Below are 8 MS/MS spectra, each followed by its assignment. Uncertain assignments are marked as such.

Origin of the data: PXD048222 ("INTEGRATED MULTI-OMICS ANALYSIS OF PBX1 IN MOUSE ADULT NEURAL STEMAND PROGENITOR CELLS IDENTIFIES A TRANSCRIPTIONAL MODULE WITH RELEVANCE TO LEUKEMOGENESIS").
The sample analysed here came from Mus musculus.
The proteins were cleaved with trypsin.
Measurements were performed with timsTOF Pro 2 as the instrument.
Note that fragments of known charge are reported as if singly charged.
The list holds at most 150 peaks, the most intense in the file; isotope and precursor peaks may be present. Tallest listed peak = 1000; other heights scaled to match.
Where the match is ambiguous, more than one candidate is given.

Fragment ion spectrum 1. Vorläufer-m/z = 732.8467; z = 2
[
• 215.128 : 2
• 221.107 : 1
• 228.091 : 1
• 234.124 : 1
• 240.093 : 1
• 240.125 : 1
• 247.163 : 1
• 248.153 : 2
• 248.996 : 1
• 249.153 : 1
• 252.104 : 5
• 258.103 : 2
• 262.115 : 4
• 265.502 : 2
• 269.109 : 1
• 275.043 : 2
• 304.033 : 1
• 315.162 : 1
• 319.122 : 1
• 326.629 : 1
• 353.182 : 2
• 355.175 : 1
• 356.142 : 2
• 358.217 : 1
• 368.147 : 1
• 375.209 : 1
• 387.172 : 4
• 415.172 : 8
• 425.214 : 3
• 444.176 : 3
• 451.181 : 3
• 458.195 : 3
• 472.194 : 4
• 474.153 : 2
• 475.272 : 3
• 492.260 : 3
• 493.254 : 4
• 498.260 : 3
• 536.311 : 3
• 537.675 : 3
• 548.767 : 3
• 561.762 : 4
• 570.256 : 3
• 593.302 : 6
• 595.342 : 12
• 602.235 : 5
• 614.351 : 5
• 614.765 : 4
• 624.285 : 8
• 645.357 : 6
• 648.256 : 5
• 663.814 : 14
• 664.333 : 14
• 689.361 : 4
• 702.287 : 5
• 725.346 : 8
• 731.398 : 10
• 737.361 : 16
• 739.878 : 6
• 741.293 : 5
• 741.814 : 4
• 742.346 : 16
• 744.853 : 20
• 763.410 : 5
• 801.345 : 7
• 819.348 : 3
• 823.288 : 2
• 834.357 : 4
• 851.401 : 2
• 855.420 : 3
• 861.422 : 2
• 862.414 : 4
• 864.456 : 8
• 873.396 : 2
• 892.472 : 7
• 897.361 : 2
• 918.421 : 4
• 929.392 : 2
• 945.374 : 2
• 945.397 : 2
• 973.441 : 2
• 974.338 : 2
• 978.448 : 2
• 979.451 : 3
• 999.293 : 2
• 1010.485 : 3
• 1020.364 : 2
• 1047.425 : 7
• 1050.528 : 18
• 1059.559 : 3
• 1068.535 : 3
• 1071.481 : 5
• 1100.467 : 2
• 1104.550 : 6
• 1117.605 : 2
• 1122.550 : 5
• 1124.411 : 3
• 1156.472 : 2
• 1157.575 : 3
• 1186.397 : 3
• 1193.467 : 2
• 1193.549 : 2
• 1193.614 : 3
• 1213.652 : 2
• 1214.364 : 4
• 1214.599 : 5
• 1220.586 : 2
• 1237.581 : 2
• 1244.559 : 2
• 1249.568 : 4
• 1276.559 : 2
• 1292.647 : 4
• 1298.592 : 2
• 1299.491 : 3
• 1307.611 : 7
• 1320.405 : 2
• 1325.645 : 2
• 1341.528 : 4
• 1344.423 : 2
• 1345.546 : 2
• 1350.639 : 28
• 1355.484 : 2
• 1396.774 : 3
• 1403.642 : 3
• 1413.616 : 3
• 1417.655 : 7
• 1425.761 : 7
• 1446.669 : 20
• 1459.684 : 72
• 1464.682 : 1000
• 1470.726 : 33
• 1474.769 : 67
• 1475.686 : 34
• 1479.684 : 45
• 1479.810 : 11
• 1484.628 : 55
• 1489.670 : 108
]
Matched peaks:
m/z 492.26: y4+
m/z 593.30: y5+ +T
m/z 664.33: y6+ +A
m/z 763.41: y7+ +V
m/z 864.46: y8+ +T
m/z 1050.53: y10+ +GE
m/z 1350.64: y12+ +HY
m/z 415.17: b4+
m/z 472.19: b5+ +G
m/z 702.29: b7+ +ET
m/z 801.35: b8+ +V
m/z 973.44: b10+ +AT
m/z 1464.68: parent+
ID: GGHYGETVATGPYR (60%) or something unlisted (40%)

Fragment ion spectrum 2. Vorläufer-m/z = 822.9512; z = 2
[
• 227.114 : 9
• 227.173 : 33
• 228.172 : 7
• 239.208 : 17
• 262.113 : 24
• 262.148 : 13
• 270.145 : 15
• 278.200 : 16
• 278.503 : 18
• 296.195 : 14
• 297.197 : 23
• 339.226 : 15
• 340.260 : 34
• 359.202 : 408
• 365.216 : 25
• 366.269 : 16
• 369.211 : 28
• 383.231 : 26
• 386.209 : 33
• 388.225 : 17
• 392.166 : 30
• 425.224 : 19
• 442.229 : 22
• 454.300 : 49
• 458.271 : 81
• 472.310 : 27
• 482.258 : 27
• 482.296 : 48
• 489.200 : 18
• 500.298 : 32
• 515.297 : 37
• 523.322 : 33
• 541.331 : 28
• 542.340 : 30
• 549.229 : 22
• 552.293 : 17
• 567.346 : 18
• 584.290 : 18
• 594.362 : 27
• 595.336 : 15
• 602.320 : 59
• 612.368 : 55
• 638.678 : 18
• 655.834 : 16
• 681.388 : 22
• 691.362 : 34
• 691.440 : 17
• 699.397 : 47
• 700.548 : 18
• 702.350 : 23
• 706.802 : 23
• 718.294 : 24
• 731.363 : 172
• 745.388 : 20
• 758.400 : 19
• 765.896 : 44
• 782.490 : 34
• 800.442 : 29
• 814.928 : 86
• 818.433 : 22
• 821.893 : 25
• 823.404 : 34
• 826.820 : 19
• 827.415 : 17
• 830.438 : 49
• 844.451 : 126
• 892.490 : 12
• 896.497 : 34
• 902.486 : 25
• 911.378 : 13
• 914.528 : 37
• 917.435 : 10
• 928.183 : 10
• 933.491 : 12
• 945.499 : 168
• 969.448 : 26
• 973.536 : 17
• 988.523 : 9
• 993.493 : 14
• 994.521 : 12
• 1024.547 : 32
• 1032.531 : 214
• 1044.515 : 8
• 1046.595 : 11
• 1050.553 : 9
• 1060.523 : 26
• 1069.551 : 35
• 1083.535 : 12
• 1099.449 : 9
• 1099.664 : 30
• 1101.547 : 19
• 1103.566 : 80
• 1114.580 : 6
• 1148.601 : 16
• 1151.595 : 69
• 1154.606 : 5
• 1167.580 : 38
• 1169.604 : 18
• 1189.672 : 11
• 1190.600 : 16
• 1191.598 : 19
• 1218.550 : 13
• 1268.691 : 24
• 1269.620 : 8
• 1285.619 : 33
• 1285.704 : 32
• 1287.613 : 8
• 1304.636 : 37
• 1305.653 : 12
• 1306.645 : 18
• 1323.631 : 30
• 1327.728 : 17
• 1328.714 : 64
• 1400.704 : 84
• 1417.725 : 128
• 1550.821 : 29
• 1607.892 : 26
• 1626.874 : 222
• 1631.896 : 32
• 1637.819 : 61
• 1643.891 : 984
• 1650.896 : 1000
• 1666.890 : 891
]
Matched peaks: none made
ID: none found

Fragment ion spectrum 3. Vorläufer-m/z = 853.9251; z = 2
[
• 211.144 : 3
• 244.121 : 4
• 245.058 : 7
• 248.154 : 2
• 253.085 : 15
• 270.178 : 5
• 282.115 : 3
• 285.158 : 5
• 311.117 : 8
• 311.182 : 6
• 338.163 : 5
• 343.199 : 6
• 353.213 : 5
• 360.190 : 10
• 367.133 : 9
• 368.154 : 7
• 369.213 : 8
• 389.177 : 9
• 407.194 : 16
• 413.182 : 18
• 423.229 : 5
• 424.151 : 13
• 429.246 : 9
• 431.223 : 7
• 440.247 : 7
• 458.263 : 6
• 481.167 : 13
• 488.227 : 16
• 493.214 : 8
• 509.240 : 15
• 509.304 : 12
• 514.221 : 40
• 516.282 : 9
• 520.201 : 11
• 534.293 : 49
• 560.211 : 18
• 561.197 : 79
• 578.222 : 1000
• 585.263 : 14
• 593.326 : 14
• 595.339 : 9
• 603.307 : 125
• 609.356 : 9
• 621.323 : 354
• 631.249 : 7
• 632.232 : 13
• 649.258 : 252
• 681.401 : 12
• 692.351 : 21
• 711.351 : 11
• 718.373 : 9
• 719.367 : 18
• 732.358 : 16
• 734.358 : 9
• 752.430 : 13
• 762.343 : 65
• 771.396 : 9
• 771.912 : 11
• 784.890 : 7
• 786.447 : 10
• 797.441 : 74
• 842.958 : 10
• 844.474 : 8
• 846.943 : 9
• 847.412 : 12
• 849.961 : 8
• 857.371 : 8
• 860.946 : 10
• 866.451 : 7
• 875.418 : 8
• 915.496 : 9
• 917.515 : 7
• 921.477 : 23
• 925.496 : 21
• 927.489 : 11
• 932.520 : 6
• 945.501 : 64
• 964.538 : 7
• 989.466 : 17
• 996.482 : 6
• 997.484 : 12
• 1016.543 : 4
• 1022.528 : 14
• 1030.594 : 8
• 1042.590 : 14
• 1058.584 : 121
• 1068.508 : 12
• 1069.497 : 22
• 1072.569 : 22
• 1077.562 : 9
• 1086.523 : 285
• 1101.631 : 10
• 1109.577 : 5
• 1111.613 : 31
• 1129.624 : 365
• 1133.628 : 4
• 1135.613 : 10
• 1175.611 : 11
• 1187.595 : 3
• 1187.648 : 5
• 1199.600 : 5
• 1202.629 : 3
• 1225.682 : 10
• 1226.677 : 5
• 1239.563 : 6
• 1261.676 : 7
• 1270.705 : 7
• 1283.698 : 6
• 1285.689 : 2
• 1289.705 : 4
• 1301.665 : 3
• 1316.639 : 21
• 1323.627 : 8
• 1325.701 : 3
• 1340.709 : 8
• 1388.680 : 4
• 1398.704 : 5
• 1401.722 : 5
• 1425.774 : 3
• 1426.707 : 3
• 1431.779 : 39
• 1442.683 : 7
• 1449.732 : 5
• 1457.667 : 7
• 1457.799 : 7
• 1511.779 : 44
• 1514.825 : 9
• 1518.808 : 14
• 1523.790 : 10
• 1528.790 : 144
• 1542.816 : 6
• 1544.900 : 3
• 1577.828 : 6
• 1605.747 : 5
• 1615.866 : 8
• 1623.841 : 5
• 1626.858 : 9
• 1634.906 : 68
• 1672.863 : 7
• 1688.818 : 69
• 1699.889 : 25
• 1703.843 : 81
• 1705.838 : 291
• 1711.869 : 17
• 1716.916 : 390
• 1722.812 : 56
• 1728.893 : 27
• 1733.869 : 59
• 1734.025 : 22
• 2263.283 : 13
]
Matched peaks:
m/z 253.09: y2+ +SM(ox)
m/z 367.13: y3+ +N
m/z 424.15: y4+ +G
m/z 481.17: y5+ +G
m/z 578.22: y6+ +P
m/z 649.26: y7+ +A
m/z 762.34: y8+ +L
m/z 875.42: y9+ +L
m/z 989.47: y11+ +GG
m/z 1086.52: y12+ +P
m/z 1199.60: y13+ +L
m/z 407.19: b3+ +DKY
m/z 621.32: b5+ +TL
m/z 718.37: b6+ +P
m/z 945.50: b9+ +GGL
m/z 1058.58: b10+ +L
m/z 1129.62: b11+ +A
m/z 1283.70: b13+ +PG
m/z 1340.71: b14+ +G
m/z 771.40: b16++ +NS
m/z 514.22: y6-CH4SO+
m/z 560.21: y6-H2O+
m/z 561.20: y6-NH3+
m/z 585.26: y7-CH4SO+
m/z 631.25: y7-H2O+
m/z 632.23: y7-NH3+
m/z 1022.53: y12-CH4SO+
m/z 1068.51: y12-H2O+
m/z 1069.50: y12-NH3+
m/z 1135.61: y13-CH4SO+
m/z 389.18: b3-H2O+
m/z 603.31: b5-H2O+
m/z 927.49: b9-H2O+
m/z 1111.61: b11-H2O+
m/z 719.37: b15-NH3++
m/z 1523.79: b16-H2O+
m/z 593.33: a5+
m/z 1030.59: a10+
m/z 1101.63: a11+
m/z 211.14: int. LP
m/z 369.21: int. TLPG
m/z 509.30: int. PGGLLA
ID: DKYTLPGGLLAPGGNSM(ox) (99%)
Precursor mass error: +0.7 ppm
Peptide ends: one end was not made by the enzyme

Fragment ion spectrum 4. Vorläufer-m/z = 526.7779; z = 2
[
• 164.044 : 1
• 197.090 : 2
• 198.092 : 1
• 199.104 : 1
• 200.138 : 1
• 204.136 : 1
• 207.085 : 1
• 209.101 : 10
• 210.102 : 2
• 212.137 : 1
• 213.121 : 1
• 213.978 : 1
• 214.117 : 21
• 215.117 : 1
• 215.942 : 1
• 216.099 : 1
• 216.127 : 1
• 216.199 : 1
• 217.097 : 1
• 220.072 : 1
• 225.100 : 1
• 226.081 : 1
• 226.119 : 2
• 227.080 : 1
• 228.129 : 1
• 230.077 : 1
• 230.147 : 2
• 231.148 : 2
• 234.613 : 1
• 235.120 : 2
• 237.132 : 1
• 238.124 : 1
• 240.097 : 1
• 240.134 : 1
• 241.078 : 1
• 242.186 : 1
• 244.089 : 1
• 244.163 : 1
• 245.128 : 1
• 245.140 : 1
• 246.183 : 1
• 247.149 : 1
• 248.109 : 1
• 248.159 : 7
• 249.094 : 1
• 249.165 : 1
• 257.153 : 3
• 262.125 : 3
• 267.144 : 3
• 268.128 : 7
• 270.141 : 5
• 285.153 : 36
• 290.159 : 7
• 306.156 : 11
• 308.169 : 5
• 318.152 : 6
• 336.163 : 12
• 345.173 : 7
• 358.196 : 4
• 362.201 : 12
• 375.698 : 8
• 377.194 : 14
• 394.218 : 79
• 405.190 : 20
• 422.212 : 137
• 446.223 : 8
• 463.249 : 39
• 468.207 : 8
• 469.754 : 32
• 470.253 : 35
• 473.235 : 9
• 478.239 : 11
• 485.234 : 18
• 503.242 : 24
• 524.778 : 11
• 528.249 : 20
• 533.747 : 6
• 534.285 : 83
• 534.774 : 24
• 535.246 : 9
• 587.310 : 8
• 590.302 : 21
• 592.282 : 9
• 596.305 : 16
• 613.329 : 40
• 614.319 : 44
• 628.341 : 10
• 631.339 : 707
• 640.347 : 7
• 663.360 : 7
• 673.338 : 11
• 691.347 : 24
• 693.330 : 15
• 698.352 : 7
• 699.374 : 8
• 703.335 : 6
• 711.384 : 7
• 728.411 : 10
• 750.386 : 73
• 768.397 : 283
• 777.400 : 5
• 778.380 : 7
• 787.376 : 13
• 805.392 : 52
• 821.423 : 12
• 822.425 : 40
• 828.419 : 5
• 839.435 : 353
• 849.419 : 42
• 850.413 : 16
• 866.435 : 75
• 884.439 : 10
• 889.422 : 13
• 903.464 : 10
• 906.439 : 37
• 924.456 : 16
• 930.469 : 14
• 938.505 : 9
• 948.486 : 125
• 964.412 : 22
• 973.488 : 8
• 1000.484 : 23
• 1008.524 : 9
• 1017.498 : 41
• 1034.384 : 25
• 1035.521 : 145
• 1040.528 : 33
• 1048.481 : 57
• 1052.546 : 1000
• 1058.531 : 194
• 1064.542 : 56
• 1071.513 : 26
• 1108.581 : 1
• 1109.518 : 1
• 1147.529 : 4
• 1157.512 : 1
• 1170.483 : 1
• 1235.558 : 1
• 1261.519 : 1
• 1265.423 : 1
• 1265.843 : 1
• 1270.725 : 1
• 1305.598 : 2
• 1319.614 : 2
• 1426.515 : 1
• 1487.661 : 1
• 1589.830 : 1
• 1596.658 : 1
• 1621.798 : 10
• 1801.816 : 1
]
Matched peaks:
m/z 248.16: y2+ +TK
m/z 362.20: y3+ +N
m/z 463.25: y4+ +T
m/z 534.29: y5+ +A
m/z 631.34: y6+ +P
m/z 768.40: y7+ +H
m/z 839.44: y8+ +A
m/z 938.51: y9+ +V
m/z 469.75: y9++
m/z 214.12: b2+ +NV
m/z 285.15: b3+ +A
m/z 422.21: b4+ +H
m/z 590.30: b6+ +PA
m/z 691.35: b7+ +T
m/z 805.39: b8+ +N
m/z 906.44: b9+ +T
m/z 230.15: y2-H2O+
m/z 345.17: y3-NH3+
m/z 446.22: y4-NH3+
m/z 613.33: y6-H2O+
m/z 750.39: y7-H2O+
m/z 375.70: y7-H2O++
m/z 821.42: y8-H2O+
m/z 197.09: b2-NH3+
m/z 267.14: b3-H2O+
m/z 268.13: b3-NH3+
m/z 405.19: b4-NH3+
m/z 673.34: b7-H2O+
m/z 787.38: b8-H2O+
m/z 394.22: a4+
m/z 777.40: a8+
m/z 1052.55: parent+
m/z 209.10: int. AH
m/z 306.16: int. AHP
m/z 308.17: int. VAH
m/z 377.19: int. AHPA
m/z 485.23: int. PATNT
m/z 210.10: int. AH iso1
m/z 215.12: b2+ iso1
m/z 249.17: y2+ iso1
m/z 470.25: y9++ iso1
ID: NVAHPATNTK (99%)
Precursor mass error: +0.2 ppm
Peptide ends: one end was not made by the enzyme

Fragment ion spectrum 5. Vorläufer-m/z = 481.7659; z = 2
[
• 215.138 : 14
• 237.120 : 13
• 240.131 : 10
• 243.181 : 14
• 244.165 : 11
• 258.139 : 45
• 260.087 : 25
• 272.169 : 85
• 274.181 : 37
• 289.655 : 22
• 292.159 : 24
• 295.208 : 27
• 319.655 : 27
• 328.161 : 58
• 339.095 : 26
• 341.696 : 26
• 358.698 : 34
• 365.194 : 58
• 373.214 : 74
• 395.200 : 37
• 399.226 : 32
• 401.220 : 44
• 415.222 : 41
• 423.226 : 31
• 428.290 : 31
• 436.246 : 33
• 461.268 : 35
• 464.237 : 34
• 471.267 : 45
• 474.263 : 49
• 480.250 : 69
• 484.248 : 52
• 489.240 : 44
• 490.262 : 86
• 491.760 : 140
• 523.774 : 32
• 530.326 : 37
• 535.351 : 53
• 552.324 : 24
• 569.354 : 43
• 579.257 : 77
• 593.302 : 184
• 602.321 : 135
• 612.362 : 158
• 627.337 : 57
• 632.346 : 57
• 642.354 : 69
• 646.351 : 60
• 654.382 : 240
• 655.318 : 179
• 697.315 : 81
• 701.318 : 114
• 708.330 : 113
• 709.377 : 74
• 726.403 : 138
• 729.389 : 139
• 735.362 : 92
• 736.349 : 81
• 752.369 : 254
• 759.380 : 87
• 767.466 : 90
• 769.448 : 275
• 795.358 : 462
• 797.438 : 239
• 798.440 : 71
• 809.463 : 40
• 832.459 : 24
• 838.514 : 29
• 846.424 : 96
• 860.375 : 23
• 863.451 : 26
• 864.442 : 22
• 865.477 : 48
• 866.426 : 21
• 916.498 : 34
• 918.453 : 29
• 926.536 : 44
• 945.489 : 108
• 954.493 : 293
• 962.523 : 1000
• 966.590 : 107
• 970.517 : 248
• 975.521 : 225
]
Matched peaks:
m/z 237.12: y2+ +AF
m/z 579.26: y5+ +PMN
m/z 735.36: y6+ +R
m/z 863.45: y7+ +K
m/z 612.36: b5+
m/z 726.40: b6+ +N
m/z 797.44: b7+ +A
m/z 399.23: b7++
m/z 846.42: y7-NH3+
m/z 709.38: b6-NH3+
m/z 769.45: a7+
m/z 962.52: parent+
m/z 798.44: b7+ iso1
ID: VKRPMNAF (90%)
Precursor mass error: +0.5 ppm
Peptide ends: one end was not made by the enzyme

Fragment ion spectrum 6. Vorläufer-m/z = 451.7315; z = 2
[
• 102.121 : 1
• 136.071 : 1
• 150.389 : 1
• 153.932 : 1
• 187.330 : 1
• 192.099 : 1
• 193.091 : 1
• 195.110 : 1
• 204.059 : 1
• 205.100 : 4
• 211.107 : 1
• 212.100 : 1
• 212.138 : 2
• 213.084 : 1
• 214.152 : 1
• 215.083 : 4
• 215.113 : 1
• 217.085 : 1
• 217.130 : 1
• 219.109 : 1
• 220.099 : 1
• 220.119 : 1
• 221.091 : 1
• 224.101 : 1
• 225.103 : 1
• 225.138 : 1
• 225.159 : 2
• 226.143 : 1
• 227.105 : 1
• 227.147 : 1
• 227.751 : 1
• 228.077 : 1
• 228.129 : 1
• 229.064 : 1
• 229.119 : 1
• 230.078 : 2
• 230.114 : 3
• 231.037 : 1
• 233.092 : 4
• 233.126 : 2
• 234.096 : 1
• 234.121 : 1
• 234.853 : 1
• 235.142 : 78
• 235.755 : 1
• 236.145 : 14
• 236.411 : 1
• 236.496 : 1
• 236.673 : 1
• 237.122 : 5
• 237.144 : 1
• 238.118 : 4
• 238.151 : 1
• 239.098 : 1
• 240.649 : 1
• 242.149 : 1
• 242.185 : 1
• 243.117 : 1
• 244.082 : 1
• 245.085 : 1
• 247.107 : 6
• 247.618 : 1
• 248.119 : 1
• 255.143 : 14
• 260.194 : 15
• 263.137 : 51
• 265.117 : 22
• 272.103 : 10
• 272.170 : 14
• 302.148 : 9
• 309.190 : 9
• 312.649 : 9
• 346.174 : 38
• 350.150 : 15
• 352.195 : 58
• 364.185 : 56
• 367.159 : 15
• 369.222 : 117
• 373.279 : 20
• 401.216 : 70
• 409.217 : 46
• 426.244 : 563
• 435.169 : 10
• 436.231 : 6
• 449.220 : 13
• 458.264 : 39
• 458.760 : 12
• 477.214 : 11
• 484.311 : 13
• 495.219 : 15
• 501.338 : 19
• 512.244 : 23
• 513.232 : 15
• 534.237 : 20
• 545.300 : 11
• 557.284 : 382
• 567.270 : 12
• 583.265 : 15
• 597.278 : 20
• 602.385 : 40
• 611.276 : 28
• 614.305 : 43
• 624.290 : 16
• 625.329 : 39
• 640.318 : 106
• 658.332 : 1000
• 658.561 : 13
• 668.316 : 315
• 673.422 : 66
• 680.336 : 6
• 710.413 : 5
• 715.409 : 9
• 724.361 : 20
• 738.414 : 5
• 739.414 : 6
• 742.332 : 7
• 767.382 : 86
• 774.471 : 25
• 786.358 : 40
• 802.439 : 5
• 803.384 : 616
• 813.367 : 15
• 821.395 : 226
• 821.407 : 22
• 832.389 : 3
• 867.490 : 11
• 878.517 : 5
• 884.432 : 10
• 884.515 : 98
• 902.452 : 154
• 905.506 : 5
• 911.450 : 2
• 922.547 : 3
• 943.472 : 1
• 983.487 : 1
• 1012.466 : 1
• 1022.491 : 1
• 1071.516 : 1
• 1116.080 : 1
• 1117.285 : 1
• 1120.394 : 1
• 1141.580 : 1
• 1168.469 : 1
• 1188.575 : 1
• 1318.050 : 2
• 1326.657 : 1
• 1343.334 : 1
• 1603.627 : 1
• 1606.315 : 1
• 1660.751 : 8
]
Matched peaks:
m/z 272.17: y2+ +PR
m/z 369.22: y3+ +P
m/z 426.24: y4+ +G
m/z 557.28: y5+ +M
m/z 640.32: y6+ +T(-h2o)
m/z 803.38: y7+ +Y
m/z 263.14: b2+ +VY
m/z 346.17: b3+ +T(-h2o)
m/z 477.21: b4+ +M
m/z 534.24: b5+ +G
m/z 255.14: y2-NH3+
m/z 352.20: y3-NH3+
m/z 409.22: y4-NH3+
m/z 786.36: y7-NH3+
m/z 235.14: a2+
m/z 449.22: a4+
m/z 902.45: parent+
m/z 195.11: int. PP
m/z 215.08: int. T(-h2o)M
m/z 219.11: int. YT(-h2o)-CO
m/z 247.11: int. YT(-h2o)
m/z 272.10: int. T(-h2o)MG
m/z 435.17: int. YT(-h2o)MG
m/z 236.15: a2+ iso1
ID: VYT(-h2o)MGPPR (65%) or something unlisted (35%)

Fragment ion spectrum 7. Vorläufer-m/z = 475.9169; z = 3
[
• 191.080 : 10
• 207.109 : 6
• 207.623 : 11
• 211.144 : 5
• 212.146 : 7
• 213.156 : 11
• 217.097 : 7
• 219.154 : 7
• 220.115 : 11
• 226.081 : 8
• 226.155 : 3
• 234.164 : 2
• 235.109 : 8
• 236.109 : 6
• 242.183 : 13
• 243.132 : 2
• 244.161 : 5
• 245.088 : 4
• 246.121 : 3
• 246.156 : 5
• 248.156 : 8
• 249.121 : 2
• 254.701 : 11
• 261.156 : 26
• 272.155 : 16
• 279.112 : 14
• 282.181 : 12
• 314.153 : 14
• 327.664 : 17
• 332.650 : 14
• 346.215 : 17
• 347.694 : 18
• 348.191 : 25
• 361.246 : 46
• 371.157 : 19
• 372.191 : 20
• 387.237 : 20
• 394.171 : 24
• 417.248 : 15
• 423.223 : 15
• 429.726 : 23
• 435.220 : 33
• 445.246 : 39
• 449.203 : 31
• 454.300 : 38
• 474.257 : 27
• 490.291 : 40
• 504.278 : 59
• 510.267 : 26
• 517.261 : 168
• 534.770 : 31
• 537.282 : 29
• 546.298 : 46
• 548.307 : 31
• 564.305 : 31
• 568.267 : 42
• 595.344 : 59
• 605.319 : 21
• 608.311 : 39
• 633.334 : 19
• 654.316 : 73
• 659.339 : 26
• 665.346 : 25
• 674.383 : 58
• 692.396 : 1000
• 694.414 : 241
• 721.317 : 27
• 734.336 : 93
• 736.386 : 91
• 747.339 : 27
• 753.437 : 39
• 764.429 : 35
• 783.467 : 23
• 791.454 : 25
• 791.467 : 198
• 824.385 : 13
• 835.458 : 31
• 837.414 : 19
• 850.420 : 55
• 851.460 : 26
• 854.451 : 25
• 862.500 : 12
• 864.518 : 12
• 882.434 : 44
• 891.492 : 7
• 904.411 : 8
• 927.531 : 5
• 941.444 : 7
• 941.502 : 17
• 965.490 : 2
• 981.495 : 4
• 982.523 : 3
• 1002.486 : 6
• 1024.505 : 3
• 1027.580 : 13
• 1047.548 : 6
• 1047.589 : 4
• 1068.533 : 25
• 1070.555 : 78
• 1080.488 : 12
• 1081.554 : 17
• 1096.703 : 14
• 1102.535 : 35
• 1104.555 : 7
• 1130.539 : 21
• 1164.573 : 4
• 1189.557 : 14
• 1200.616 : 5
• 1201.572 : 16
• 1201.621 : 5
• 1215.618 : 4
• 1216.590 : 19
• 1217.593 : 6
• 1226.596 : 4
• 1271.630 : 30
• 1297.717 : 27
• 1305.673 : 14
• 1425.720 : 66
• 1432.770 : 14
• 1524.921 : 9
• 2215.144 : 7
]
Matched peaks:
m/z 248.16: y2+ +TK
m/z 517.26: y5+ +PDG
m/z 654.32: y6+ +H
m/z 327.66: y6++
m/z 882.43: y8+ +DI
m/z 981.50: y9+ +V
m/z 1068.53: y10+ +S
m/z 534.77: y10++
m/z 608.31: y11++ +F
m/z 211.14: b2+ +PI
m/z 445.25: b4+ +FS
m/z 659.34: b6+ +VD
m/z 417.25: a4+
ID: PIFSVDIHPDGTK (85%) or something unlisted (15%)
Precursor mass error: -0.8 ppm

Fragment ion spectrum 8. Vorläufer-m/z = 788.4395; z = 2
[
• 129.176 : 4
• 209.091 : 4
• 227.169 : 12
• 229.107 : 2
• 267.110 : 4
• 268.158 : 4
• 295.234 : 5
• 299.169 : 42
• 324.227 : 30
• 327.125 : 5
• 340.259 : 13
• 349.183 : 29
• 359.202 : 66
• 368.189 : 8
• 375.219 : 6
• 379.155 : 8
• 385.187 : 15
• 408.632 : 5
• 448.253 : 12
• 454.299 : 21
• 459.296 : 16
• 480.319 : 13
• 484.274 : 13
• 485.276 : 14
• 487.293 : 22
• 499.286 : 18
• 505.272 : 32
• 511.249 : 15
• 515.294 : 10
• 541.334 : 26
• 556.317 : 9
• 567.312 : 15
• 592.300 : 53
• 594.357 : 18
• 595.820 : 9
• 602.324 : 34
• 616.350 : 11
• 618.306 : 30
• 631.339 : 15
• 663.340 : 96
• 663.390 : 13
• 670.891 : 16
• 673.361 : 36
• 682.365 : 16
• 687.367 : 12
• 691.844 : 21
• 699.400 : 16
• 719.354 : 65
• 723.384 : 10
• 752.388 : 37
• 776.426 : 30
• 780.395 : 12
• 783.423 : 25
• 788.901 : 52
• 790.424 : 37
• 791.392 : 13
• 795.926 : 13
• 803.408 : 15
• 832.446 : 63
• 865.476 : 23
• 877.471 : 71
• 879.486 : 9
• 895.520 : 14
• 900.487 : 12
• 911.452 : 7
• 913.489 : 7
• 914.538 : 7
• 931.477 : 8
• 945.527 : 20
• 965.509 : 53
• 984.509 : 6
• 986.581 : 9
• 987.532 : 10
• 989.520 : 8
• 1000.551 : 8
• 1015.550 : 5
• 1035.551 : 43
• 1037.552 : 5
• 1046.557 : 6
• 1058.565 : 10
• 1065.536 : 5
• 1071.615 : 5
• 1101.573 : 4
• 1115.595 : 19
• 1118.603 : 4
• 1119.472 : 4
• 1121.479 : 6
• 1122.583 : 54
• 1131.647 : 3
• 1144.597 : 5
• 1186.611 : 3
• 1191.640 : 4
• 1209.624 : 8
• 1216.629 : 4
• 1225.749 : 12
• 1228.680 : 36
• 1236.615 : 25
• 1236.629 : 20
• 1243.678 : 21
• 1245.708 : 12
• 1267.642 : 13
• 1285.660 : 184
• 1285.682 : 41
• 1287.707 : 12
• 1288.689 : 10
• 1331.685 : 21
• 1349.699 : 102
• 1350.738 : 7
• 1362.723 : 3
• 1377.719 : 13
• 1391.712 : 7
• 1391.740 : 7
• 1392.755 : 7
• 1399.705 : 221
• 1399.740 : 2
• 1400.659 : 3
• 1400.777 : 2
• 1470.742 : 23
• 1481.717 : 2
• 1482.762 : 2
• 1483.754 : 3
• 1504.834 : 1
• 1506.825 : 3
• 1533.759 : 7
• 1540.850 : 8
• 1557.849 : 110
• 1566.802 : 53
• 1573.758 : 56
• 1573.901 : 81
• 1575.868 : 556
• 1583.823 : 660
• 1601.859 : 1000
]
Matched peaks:
m/z 349.18: y3+ +SSR
m/z 448.25: y4+ +V
m/z 505.27: y5+ +G
m/z 592.30: y6+ +S
m/z 663.34: y7+ +A
m/z 776.43: y8+ +L
m/z 877.47: y9+ +T
m/z 1035.55: y11+ +AS
m/z 1122.58: y12+ +S
m/z 1236.62: y13+ +N
m/z 1349.70: y14+ +I
m/z 340.26: b3+ +LLI
m/z 454.30: b4+ +N
m/z 541.33: b5+ +S
m/z 699.40: b7+ +AS
m/z 1331.69: y14-H2O+
m/z 723.38: y15-NH3++
m/z 594.36: b6-H2O+
m/z 783.42: b8-NH3+
m/z 895.52: b9-H2O+
m/z 1575.87: parent+
ID: LLINSASTLASGVSSR (75%) or something unlisted (25%)